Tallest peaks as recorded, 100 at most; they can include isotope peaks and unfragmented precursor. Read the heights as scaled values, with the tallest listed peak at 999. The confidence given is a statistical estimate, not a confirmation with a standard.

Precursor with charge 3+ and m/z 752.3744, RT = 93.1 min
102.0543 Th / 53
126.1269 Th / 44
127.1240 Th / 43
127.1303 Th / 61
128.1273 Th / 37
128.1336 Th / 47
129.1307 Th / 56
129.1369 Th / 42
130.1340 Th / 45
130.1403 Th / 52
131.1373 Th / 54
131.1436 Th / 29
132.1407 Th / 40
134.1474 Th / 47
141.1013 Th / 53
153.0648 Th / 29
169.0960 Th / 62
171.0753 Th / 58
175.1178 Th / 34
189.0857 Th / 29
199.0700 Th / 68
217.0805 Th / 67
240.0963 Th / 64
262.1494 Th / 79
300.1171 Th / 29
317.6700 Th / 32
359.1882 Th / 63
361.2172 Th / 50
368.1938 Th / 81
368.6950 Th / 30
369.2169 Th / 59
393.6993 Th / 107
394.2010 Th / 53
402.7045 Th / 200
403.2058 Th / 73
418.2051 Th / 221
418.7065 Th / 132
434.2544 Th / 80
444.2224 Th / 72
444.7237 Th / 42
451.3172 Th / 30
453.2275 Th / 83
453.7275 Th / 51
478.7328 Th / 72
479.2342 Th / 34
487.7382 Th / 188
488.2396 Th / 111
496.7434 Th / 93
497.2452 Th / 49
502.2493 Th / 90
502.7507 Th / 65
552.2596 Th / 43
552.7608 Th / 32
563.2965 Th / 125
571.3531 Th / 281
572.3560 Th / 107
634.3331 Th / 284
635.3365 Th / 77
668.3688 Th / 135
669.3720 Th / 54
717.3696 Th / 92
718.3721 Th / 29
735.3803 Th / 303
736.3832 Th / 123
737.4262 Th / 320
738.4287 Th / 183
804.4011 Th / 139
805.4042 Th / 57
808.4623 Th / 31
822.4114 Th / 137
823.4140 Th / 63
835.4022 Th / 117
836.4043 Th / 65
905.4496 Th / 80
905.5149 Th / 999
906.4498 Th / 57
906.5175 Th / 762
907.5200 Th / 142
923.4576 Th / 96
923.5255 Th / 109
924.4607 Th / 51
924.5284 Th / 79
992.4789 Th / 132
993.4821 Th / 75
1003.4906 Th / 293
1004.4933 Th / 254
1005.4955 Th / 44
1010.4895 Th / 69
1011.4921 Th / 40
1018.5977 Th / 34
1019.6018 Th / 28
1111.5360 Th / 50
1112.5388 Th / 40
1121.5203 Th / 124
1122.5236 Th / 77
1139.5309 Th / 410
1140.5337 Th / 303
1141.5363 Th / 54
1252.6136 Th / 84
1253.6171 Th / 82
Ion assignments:
175.1178	y1
262.1494	y2
361.2172	y3
571.3531	y5
835.4022	y7
418.2051	y7++
1003.4906	y9
502.2493	y9++
434.2544	b1
563.2965	b2
634.3331	b3
735.3803	b4
822.4114	b5
923.4576	b6
1010.4895	b7
1139.5309	b8
1252.6136	b9
737.4262	y7-H3PO4
369.2169	y7-H3PO4++
808.4623	y8-H3PO4
905.5149	y9-H3PO4
1018.5977	y10-H3PO4
668.3688	y13-H3PO4++
717.3696	b4-H2O
804.4011	b5-H2O
905.4496	b6-H2O
992.4789	b7-H2O
1121.5203	b8-H2O
1111.5360	a8
141.1013	int(PA-CO)
169.0960	int(PA)
171.0753	int(TS-H2O)
189.0857	int(TS)
199.0700	int(SE-H2O)
217.0805	int(SE)
102.0543	E immonium
126.1269	reporter
127.1240	reporter
127.1303	reporter
128.1273	reporter
128.1336	reporter
129.1307	reporter
129.1369	reporter
130.1340	reporter
130.1403	reporter
131.1373	reporter
131.1436	reporter
132.1407	reporter
134.1474	reporter
418.7065	y7++ iso1
502.7507	y9++ iso1
572.3560	y5 iso1
635.3365	b3 iso1
718.3721	b4-H2O iso1
736.3832	b4 iso1
738.4287	y7-H3PO4 iso1
805.4042	b5-H2O iso1
823.4140	b5 iso1
836.4043	y7 iso1
906.4498	b6-H2O iso1
906.5175	y9-H3PO4 iso1
907.5200	y9-H3PO4 iso2
924.4607	b6 iso1
993.4821	b7-H2O iso1
1004.4933	y9 iso1
1005.4955	y9 iso2
1011.4921	b7 iso1
1019.6018	y10-H3PO4 iso1
1112.5388	a8 iso1
1122.5236	b8-H2O iso1
1140.5337	b8 iso1
1141.5363	b8 iso2
1253.6171	b9 iso1
Assignment: [TMTpro]-EEATSTSEIPAPS[Phospho]PIVSR
Match confidence: very strong
PTMs: a TMTpro tag on the N-terminus and phosphorylation on S13 | Molecular formula: C87[13C]7H157N22[15N]2O37P | Intensity explained: 82%

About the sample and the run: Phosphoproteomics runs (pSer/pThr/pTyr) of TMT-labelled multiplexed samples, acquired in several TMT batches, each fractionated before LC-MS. Sample conditions: fraction: 7. The proteins had been digested by trypsin. For these spectra the fragmentation method was HCD.